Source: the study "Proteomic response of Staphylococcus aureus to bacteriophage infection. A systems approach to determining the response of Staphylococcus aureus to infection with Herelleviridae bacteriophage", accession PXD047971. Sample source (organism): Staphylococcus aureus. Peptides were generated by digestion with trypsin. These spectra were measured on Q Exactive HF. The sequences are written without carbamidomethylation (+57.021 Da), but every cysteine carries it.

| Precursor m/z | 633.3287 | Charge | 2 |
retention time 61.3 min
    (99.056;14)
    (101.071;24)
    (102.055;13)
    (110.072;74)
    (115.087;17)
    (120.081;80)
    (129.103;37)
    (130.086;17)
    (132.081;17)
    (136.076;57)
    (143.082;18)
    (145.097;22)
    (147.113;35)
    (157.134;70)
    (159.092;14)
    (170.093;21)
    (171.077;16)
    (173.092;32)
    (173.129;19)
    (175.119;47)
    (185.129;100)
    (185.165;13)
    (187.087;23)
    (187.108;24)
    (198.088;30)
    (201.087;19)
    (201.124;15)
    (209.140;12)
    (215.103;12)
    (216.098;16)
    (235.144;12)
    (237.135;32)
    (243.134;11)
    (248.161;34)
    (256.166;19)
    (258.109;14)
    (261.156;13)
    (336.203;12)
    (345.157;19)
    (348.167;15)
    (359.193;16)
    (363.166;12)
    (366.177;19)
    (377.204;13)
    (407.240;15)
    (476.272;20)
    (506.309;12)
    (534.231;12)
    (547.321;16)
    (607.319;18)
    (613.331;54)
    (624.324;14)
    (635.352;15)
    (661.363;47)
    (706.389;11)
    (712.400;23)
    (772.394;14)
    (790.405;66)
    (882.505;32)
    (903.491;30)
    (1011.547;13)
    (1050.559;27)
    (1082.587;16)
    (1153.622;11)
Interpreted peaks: 175.119 -> y1 +R, 547.321 -> y5, 661.363 -> y6 +N, 790.405 -> y7 +E, 903.491 -> y8 +L, 1050.559 -> y9 +F, 216.098 -> b2 +QS, 363.166 -> b3 +F, 772.394 -> y7-H2O, 198.088 -> b2-H2O, 345.157 -> b3-H2O, 101.071 -> a1, 624.324 -> precursor-H2O(2+), 102.055 -> imm(E), 120.081 -> imm(F)
Proposed sequence: QSFLENTATVR
Confidence: high, 99%
Calculated monoisotopic mass: 1264.6412 Da | Share of listed intensity explained: 28% | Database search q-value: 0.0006 | Protein: Coproheme decarboxylase (chdC, Q99W24) | Taxon: Staphylococcus aureus | Precursor neutral mass: 1264.643 Da | Cleavage: one end was not made by the enzyme